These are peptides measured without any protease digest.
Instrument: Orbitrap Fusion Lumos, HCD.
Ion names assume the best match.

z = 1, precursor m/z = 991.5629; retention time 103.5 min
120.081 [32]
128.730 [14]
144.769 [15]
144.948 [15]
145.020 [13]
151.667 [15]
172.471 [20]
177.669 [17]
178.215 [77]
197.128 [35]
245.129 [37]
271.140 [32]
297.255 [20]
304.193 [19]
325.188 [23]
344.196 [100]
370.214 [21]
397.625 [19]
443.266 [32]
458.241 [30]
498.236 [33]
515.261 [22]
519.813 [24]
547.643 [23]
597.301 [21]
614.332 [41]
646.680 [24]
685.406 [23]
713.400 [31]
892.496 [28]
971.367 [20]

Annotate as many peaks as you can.
344.20: b3; 614.33: b6; 197.13: b2; 443.27: b4; 120.08: imm. F; 271.14: internal VNG; 713.40: b7; 458.24: internal PFVN; 892.50: y8; 685.41: a7; 515.26: internal PFVNG; 597.30: b6-17

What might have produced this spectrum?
{"VPFVNGVLF": "99%"}

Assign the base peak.
Assignment for m/z 344.196: b3, i.e. the first 3 residues (VPF), charge 1+.